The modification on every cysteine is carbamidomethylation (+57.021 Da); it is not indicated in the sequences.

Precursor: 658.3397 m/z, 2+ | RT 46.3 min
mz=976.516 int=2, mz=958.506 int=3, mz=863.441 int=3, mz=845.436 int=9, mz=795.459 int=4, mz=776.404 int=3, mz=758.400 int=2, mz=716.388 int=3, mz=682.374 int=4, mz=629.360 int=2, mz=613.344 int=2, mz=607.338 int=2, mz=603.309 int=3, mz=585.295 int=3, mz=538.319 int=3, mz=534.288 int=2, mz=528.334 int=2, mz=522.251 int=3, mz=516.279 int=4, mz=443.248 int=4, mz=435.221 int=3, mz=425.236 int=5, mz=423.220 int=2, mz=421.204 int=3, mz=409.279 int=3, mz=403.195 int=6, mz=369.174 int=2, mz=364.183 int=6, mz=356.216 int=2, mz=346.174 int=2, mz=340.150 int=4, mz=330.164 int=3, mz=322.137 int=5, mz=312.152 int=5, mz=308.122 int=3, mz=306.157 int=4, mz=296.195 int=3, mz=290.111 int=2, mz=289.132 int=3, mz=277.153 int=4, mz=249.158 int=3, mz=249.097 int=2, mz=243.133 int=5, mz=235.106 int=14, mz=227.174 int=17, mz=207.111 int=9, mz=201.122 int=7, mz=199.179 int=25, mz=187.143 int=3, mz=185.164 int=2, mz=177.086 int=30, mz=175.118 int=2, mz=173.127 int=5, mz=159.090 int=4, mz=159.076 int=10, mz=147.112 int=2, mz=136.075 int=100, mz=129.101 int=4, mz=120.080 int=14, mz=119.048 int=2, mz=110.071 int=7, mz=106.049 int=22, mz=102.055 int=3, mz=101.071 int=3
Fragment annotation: 106.049 y1, 177.086 y2, 340.150 y3, 227.174 b2, 356.216 b3, 443.248 b4, 613.344 b6, 776.404 b7, 863.441 b8, 976.516 b9, 159.076 y2-H2O, 322.137 y3-H2O, 435.221 y4-H2O, 522.251 y5-H2O, 425.236 b4-H2O, 538.319 b5-H2O, 758.400 b7-H2O, 845.436 b8-H2O, 958.506 b9-H2O, 199.179 a2, 173.127 SL-CO internal, 201.122 SL internal, 207.111 YA-CO internal, 235.106 YA internal, 243.133 LE internal, 249.158 LY-CO internal, 277.153 LY internal, 290.111 GYS-H2O internal, 308.122 GYS internal, 312.152 LES-H2O internal, 330.164 LES internal, 346.174 YSL-H2O internal, 364.183 YSL internal, 421.204 SLGY internal, 102.055 immonium E, 136.075 immonium Y
Best match: LLESLGYSLYAS
How sure: secure, 99%
Molecular formula: C61H94N12O20
Protein's organism: Homo sapiens
Residues the ladder does not order: L5-G6

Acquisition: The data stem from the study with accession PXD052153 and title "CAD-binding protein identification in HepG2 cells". The analysed material came from Homo sapiens. Experimental condition: strain: HepG2; material: cell lysate; genotype: stable expression of FLAG-tagged CAD; treatment: pull-down with bait FLAG-CAD; extract: anti-FLAG M2 affinity purification, on-bead tryptic digest. Enzyme used for proteolysis: trypsin. MS/MS on Q Exactive, fragmentation by HCD.